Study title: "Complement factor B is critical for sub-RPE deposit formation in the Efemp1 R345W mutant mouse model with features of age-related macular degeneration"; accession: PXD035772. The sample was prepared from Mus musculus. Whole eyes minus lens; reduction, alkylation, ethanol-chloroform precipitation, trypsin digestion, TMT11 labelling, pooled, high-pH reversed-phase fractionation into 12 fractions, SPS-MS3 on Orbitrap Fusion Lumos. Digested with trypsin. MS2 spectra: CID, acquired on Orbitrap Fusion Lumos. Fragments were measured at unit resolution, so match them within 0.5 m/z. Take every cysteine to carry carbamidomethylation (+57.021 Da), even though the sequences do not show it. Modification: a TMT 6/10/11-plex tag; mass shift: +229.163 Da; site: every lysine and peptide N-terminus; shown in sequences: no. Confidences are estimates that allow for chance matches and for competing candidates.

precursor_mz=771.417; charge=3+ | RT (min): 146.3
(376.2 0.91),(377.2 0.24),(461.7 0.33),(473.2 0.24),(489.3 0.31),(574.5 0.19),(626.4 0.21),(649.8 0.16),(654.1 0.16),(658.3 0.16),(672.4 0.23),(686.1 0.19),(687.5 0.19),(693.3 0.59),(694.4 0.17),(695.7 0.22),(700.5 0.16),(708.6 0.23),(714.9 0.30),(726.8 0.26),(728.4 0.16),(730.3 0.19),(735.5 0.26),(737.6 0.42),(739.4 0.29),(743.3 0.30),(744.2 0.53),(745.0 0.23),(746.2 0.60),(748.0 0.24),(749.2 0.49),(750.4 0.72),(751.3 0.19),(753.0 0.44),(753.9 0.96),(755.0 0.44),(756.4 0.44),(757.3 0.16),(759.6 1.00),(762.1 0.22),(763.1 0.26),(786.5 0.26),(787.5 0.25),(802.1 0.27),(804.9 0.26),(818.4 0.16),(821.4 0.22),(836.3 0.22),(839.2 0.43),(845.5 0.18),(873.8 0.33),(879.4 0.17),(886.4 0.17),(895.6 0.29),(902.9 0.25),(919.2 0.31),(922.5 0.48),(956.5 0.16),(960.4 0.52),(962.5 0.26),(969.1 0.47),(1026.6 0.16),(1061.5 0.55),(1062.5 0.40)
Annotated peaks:
ion	m/z
y1	376.2
y2	489.3
y4	693.3
y5	821.4
y6	922.5
y6++	461.7
y9++	626.4
b6	962.5
b7	1061.5
b11++	746.2
b13++	839.2
b15++	969.1
y1 iso1	377.2
y4 iso1	694.4
b7 iso1	1062.5
Hits:
#1 NLINDYVSNQTQGM(+15.99)IK [99%]
Modified residues: oxidation on M14; Calculated mass: 2311.2248 Da; Cleavages seen: 8 of 15; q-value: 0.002; Source protein: Serine protease inhibitor A3K (Serpina3k, P07759); Precursor neutral mass: 2311.229 Da; Order not shown by the fragments: N1-Y6, S8-Q10